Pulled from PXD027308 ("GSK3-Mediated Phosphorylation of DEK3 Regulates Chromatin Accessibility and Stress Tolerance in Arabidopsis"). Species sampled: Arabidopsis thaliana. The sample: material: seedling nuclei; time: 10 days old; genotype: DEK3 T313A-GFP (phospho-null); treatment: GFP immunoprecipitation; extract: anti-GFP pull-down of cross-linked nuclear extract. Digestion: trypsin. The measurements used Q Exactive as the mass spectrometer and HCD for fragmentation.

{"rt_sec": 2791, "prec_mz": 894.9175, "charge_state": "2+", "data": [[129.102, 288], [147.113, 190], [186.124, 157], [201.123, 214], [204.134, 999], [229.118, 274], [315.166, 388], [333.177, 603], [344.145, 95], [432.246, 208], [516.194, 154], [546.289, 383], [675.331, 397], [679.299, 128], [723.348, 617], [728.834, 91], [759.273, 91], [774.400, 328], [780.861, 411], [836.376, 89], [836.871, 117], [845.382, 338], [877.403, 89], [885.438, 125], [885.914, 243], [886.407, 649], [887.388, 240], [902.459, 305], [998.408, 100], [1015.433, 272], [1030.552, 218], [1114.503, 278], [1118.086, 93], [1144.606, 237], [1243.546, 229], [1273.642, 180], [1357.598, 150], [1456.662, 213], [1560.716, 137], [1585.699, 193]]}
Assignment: VEN(deam)GDENKQVENVEGK - 99%
Modified residues: deamidation on N3
Chemical formula: C72H117N21O32
Share of listed intensity explained: 96%
Bond coverage: 14 of 15
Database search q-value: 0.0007
Order not fixed by the main ion series: G4-D5
Annotated peaks: 129.102 y1-H2O, 147.113 y1, 186.124 y2-H2O, 201.123 a2, 204.134 y2, 229.118 b2, 315.166 y3-H2O, 333.177 y3, 344.145 b3, 432.246 y4, 516.194 b5, 546.289 y5, 675.331 y6, 679.299 b12(2+), 723.348 y13(2+), 728.834 b13(2+), 759.273 b7, 774.400 y7, 780.861 y14(2+), 836.376 y15-H2O(2+), 836.871 y15-NH3(2+), 845.382 y15(2+), 885.438 y8-NH3, 885.914 p-H2O(2+), 886.407 p-NH3(2+), 902.459 y8, 998.408 b9-NH3, 1015.433 b9, 1030.552 y9, 1114.503 b10, 1144.606 y10, 1243.546 b11, 1273.642 y11, 1357.598 b12, 1456.662 b13, 1560.716 y14, 1585.699 b14